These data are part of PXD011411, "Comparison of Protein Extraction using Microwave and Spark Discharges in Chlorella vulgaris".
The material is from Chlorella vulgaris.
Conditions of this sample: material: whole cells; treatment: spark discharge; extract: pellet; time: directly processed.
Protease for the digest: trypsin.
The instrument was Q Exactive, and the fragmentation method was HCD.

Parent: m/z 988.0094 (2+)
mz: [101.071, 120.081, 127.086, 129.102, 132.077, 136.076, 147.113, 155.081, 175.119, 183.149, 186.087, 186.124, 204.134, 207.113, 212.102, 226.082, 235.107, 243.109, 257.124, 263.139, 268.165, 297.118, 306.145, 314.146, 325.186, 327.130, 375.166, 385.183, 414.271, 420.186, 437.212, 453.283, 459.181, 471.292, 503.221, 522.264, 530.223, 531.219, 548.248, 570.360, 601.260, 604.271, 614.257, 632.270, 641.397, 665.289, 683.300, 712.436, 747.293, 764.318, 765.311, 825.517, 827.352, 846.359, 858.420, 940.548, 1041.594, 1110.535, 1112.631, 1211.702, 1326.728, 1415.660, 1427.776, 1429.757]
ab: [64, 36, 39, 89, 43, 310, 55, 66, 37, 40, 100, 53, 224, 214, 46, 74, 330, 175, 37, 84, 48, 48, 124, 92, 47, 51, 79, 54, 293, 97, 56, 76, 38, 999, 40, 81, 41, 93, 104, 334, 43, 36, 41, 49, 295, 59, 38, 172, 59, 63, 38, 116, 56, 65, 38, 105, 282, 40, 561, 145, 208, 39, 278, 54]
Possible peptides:
- YAANQTDVATDLAAVGPLGK - 99%
Mods: none
Theoretical neutral mass: 1974.0058 Da
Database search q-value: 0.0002
Order not fixed by the main ion series: Y1-A2, P17-L18
Matched peaks: y5 (471.29), y12 (1112.63), y6 (570.36), b2 (235.11), immonium Y (136.08), y7 (641.40), y4 (414.27), y11 (1041.59), y15 (1427.78), y2 (204.13), a2 (207.11), y14 (1326.73), internal NQ (243.11), y8 (712.44), y13 (1211.70), b3 (306.15), y9 (825.52), y10 (940.55), b5 (548.25), internal AN (186.09), b4 (420.19), b5-NH3 (531.22), internal ANQ (314.15), y1-H2O (129.10), internal GP (155.08), b8-NH3 (846.36), immonium Q (101.07), b7 (764.32), b7-NH3 (747.29), y1 (147.11), internal AANQ (385.18), y2-H2O (186.12), b6-NH3 (632.27), internal GPL (268.17), internal AVGP (325.19), internal GP-CO (127.09), internal NQTD (459.18), internal AAN (257.12)